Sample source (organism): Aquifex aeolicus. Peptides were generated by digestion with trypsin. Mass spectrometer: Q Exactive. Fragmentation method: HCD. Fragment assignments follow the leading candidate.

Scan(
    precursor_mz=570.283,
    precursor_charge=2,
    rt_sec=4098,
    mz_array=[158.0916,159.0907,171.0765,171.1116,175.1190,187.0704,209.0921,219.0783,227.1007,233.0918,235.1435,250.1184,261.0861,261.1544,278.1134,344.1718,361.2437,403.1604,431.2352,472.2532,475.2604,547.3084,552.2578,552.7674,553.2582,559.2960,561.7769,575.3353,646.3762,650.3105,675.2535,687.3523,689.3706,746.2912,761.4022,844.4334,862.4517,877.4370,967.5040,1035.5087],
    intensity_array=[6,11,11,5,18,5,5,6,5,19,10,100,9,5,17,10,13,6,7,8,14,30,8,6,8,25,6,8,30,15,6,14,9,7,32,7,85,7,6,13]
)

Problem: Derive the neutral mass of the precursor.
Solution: Taking the proton mass 1.00728 off the m/z and then multiplying by 2 gives 1138.551 Da.

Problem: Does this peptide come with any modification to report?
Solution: No, there is none to report.

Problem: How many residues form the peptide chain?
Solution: Peptide length = 10 residues.

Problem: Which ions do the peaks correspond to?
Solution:
| m/z | ion |
|---|---|
| 250.1184 | a(2) |
| 862.4517 | y(8) |
| 761.4022 | y(7) |
| 547.3084 | y(5) |
| 646.3762 | y(6) |
| 278.1134 | b(2) |
| 361.2437 | y(3) |
| 261.0861 | b(2)-17 |
| 844.4334 | y(8)-18 |
| 187.0704 | internal GE |

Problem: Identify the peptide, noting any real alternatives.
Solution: NYTDVGETLK
P(correct): 99%

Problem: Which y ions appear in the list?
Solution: y3, y5, y6, y7 and y8.

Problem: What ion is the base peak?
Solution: m/z 250.1184 represents a(2), namely the first 2 residues (NY), charge 1+, minus CO.

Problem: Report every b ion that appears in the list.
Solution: b2.